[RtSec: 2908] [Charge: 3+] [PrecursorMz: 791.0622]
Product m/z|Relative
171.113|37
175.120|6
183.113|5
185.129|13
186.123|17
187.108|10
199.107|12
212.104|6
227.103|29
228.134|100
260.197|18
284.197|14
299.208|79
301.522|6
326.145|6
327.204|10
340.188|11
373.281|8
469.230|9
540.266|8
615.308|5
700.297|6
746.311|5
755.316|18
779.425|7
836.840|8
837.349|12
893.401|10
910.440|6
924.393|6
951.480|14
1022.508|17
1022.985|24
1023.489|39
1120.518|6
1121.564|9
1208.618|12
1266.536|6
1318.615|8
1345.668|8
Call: LGGVPEIEAC[Carbamidomethyl]HSVAGDENYILK
Certainty: 0.99
Mods: carbamidomethylation on C10
Monoisotopic mass: 2370.1526 Da
Explained intensity: 72%
Cleavages seen: 10 of 21
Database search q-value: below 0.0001
Order taken from the database: L1-G2, P5-C10, S12-V13, G15-D16, E17-Y19, L21-K22
Peak annotations:
171.113	b2
187.108	int SV
199.107	int PE-CO
227.103	int PE
228.134	b3
260.197	y2
299.208	a4
327.204	b4
340.188	int PEI
373.281	y3
469.230	int PEIE
540.266	int PEIEA
700.297	int PEIEAC[Carbamidomethyl]
779.425	y6
951.480	y8
1022.508	y9
1022.985	y18++
1023.489	y18++ iso1
1208.618	y11
1345.668	y12

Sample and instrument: The origin of the sample is Streptomyces peucetius subsp. caesius. enzyme=trypsin. Instrument: Q Exactive HF, HCD.